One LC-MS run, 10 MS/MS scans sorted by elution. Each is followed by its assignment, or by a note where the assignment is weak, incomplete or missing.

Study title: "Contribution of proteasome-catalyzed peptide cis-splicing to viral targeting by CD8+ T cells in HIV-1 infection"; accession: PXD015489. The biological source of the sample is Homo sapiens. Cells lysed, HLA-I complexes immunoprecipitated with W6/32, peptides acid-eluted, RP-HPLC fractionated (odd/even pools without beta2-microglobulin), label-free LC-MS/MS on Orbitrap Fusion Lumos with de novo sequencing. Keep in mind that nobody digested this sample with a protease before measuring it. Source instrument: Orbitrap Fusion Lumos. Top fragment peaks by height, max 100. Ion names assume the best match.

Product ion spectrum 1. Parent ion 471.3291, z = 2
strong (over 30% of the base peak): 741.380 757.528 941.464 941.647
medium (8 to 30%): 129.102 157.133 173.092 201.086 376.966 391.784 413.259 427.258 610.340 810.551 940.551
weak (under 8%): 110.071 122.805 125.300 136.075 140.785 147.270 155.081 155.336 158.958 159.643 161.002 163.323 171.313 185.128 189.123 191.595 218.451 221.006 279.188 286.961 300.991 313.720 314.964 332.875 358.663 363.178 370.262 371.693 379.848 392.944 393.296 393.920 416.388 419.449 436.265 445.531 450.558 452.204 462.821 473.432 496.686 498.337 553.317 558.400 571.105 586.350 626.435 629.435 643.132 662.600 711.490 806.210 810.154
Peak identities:
558.400: y5
629.435: y6
757.528: y7
185.128: b2
711.490: b7
810.551: b8
157.133: a2
462.821: precursor-NH3^2
941.647: precursor
Match: ALKAKKAVL
Reliability: 0.75

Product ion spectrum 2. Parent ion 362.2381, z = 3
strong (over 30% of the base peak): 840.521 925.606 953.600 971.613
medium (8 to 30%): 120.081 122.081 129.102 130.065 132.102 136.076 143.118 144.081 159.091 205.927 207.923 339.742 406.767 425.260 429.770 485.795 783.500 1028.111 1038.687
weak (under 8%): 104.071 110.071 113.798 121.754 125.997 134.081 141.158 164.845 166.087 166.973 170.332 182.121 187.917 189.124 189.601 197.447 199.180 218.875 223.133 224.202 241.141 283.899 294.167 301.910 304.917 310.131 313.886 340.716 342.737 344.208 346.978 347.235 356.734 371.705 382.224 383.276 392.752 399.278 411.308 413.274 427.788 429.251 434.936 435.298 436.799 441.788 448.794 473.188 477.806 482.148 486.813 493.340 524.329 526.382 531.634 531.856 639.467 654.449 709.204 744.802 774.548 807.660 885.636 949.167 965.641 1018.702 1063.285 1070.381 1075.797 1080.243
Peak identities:
132.102: y1
189.124: y2
429.770: y7^2
971.613: y8
383.276: b3
639.467: b5
413.274: b6^2
448.794: b7^2
953.600: b8
199.180: a2
925.606: a8
526.382: internal LRKK
159.091: imm(W)
Match: LLRKKWAGL
Reliability: 0.99
Monoisotopic mass: 1083.6917 Da
Protein match: Ubiquitin thioesterase otulin (OTULIN, Q96BN8)
Species: Homo sapiens

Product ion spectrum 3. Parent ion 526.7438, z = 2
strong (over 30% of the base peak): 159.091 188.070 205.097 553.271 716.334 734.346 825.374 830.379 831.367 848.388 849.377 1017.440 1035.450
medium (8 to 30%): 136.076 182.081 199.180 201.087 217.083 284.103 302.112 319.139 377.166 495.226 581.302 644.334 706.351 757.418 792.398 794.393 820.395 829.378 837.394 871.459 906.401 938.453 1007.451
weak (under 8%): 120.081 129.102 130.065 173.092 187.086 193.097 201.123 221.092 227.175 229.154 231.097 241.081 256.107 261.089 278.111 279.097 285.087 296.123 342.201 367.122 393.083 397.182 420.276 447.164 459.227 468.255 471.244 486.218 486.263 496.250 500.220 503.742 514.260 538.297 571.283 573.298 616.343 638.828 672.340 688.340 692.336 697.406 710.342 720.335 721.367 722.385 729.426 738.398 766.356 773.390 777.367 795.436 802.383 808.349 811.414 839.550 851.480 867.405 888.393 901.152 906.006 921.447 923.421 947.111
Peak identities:
205.097: y1
319.139: y2
794.393: y6
514.260: b4
571.283: b5
734.346: b6
848.388: b7
187.086: y1-H2O
302.112: y2-NH3
777.367: y6-NH3
906.401: y7-NH3
241.081: b2-H2O
397.182: b3-H2O
496.250: b4-H2O
553.271: b5-H2O
716.334: b6-H2O
830.379: b7-H2O
831.367: b7-NH3
231.097: a2
486.263: a4
706.351: a6
820.395: a7
136.076: imm(Y)
159.091: imm(W)
Match: EERVGYNW
Reliability: 0.98
Monoisotopic mass: 1051.4723 Da
Protein match: GATOR1 complex protein DEPDC5 (DEPDC5, O75140)
Species: Homo sapiens

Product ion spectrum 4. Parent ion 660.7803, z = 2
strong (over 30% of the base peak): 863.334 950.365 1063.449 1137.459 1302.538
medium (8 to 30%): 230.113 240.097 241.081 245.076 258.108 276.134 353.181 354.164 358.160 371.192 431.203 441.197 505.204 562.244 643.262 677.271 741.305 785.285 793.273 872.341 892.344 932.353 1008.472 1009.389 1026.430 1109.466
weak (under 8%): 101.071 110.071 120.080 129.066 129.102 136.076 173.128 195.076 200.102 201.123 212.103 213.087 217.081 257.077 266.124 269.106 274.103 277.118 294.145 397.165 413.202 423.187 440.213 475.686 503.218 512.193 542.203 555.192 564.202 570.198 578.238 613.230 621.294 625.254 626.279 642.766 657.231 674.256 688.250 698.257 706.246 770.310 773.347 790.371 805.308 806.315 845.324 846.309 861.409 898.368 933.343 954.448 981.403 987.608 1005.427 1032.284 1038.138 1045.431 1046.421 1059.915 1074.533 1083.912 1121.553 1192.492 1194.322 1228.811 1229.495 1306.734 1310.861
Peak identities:
294.145: y2
431.203: y3
562.244: y4
677.271: y5
806.315: y6
863.334: y7
950.365: y8
475.686: y8^2
1063.449: y9
1192.492: y10
258.108: b2
371.192: b3
578.238: b10^2
276.134: y2-H2O
277.118: y2-NH3
845.324: y7-H2O
846.309: y7-NH3
932.353: y8-H2O
933.343: y8-NH3
1045.431: y9-H2O
1046.421: y9-NH3
240.097: b2-H2O
241.081: b2-NH3
353.181: b3-H2O
354.164: b3-NH3
440.213: b4-H2O
441.197: b4-NH3
626.279: b6-H2O
741.305: b7-H2O
872.341: b8-H2O
505.204: b9-H2O^2
1137.459: b10-H2O
101.071: a1
230.113: a2
173.128: internal LS-CO
201.123: internal LS
217.081: internal ED-CO
245.076: internal ED
266.124: internal HQ
269.106: internal MH
274.103: internal SGE
397.165: internal MHQ
512.193: internal DMHQ
110.071: imm(H)
120.080: imm(F)
Match: QELSGEDMHQF
Reliability: 0.99
Monoisotopic mass: 1319.5452 Da
Protein match: Translin-associated protein X (TSNAX, Q99598)
Species: Homo sapiens

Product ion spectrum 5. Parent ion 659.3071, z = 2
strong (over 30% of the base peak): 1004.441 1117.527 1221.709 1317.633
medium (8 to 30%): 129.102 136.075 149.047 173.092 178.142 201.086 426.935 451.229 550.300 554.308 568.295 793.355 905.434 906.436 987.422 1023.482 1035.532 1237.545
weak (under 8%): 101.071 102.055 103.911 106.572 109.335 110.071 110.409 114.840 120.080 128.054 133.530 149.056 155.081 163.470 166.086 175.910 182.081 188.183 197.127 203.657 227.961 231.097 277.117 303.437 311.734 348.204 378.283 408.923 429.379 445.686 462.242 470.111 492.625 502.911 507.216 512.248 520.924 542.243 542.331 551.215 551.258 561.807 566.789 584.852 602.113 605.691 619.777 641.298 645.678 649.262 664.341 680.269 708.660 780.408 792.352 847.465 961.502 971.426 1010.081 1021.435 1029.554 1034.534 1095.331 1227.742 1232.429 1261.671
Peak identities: nothing assigned
Match: unidentified

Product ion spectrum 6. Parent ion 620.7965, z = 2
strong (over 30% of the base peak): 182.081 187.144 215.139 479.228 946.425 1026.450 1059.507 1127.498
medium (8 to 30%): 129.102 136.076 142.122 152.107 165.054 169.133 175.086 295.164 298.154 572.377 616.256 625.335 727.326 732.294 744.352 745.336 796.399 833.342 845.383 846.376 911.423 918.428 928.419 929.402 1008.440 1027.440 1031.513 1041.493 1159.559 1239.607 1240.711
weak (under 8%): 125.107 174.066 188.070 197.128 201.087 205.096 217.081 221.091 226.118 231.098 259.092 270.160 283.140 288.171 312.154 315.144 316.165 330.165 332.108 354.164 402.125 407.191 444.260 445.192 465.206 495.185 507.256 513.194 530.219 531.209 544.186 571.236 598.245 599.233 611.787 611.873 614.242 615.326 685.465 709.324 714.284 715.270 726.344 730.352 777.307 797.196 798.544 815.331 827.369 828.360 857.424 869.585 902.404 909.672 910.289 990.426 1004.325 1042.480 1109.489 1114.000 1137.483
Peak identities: nothing assigned
Match: no confident match

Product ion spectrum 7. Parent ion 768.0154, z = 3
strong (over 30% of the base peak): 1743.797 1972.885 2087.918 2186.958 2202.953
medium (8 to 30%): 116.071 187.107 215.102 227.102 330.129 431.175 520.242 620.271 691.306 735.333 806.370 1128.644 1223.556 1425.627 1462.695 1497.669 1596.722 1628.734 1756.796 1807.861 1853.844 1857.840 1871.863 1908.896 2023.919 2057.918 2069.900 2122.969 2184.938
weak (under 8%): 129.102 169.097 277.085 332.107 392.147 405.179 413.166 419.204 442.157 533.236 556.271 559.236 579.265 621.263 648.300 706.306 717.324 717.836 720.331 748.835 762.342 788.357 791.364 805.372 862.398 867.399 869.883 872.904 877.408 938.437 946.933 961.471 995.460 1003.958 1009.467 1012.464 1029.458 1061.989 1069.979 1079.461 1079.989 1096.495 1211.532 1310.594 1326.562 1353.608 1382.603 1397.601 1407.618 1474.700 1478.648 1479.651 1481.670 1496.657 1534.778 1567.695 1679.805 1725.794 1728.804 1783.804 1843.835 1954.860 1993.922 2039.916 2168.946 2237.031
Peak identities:
735.333: y8
1079.461: y12
1972.885: y19
720.331: b7
867.399: b8
995.460: b9
1223.556: b11
1310.594: b12
691.306: b13^2
1567.695: b15
717.324: y8-H2O
1954.860: y19-H2O
717.836: b14-H2O^2
762.342: precursor-NH3^3
Match: GSGQMKMFQEVSAADAFGPGTEG
Reliability: 0.35
Other contenders: KEEGDEPGSSLLANSPLM(ox)EDAP - 0.20; GSGQMKMFQEVSADAAFGPGTEG - 0.10

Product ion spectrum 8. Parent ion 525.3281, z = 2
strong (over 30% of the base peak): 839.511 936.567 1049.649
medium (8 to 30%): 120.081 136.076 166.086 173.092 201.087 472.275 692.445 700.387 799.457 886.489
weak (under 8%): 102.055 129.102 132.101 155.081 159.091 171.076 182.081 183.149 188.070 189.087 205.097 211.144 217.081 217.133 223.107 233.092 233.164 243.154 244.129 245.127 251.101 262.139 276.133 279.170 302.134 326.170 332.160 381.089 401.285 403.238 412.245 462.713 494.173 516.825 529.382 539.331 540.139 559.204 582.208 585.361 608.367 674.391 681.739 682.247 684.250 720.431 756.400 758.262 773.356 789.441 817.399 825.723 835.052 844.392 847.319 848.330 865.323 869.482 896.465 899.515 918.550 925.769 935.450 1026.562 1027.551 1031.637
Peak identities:
132.101: y1
401.285: y3
529.382: y4
692.445: y5
839.511: y6
936.567: y7
211.144: b2
403.238: b6^2
918.550: b7
183.149: a2
1049.649: precursor
217.133: internal PF-CO
245.127: internal PF
120.081: imm(F)
136.076: imm(Y)
Match: LPFYKRIL
Reliability: 0.99
Monoisotopic mass: 1048.6433 Da
Protein match: E3 ubiquitin-protein ligase Itchy homolog (ITCH, Q96J02)
Species: Homo sapiens

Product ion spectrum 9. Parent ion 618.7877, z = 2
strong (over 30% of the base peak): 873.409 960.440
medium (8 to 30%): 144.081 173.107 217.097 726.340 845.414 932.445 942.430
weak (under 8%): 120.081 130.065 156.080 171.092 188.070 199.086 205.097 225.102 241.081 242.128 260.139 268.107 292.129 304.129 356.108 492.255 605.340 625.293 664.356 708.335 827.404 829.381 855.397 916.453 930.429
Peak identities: nothing assigned
Match: unknown

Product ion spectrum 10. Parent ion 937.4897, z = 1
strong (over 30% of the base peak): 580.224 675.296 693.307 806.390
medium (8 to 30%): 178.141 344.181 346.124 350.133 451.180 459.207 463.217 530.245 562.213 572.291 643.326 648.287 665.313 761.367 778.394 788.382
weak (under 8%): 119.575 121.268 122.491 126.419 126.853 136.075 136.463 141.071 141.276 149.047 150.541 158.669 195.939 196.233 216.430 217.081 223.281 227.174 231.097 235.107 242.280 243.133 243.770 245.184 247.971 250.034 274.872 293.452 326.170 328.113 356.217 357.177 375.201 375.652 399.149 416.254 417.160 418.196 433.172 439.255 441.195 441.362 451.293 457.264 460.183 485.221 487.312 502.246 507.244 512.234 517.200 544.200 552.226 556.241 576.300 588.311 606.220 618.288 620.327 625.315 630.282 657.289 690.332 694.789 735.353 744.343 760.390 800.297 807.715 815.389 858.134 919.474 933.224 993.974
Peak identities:
245.184: y2
487.312: y4
235.107: b2
350.133: b3
451.180: b4
580.224: b5
693.307: b6
806.390: b7
227.174: y2-H2O
433.172: b4-H2O
562.213: b5-H2O
675.296: b6-H2O
788.382: b7-H2O
552.226: a5
665.313: a6
778.394: a7
919.474: precursor-H2O
217.081: internal DT
231.097: internal TE
243.133: internal EL
326.170: internal TEL-H2O
328.113: internal DTE-H2O
344.181: internal TEL
346.124: internal DTE
356.217: internal ELL
417.160: internal ADTE
457.264: internal TELL
459.207: internal DTEL
136.075: imm(Y)
Match: YADTELLL
Reliability: 0.95
Monoisotopic mass: 936.4804 Da
Protein match: [F-actin]-monooxygenase MICAL3 (MICAL3, Q7RTP6)
Species: Homo sapiens